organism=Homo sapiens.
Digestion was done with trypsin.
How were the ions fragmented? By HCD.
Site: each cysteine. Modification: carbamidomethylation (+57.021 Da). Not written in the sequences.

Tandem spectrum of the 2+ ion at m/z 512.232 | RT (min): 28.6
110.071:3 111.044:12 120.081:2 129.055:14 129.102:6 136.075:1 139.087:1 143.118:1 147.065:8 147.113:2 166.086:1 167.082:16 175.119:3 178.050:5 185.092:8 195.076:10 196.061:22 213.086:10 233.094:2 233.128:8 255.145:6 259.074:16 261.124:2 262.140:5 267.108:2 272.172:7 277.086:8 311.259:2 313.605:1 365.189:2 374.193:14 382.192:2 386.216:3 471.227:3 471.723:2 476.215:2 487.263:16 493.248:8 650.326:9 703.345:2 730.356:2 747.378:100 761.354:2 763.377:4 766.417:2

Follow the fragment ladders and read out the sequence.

A precursor at m/z 512.232 with charge 2+ means a neutral mass of 1022.449 Da.

y series | from C-terminus | start H2O + H+ (19.018):
y1 175.119: +156.101 = R
y2 272.172: +97.053 = P
y3 386.216: +114.044 = N
y4 487.263: +101.047 = T
y5 650.326: +163.063 = Y
y6 747.378: +97.052 = P
What remains between the final y ion and the whole peptide (MH+)? 276.08 = tentatively E + M(+15.99), order unknown

Result: <276.08>PYTNPR, incomplete where a mass is shown.

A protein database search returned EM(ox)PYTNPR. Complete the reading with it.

276.08 Da is EM(ox), whose residues add up to 276.078.
The whole peptide comes to 1022.449 Da, against 1022.449 measured.

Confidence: firm
Peak assignments:
* 175.119 = y1 +R
* 272.172 = y2 +P
* 386.216 = y3 +N
* 487.263 = y4 +T
* 650.326 = y5 +Y
* 747.378 = y6 +P
* 374.193 = y6²⁺
* 277.086 = b2 +EM(ox)
* 255.145 = y2-NH3
* 730.356 = y6-NH3
* 365.189 = y6-H2O²⁺
* 213.086 = b2-CH4SO
* 259.074 = b2-H2O
* 233.128 = internal PY-CO
* 261.124 = internal PY
* 476.215 = internal PYTN
* 136.075 = Y immonium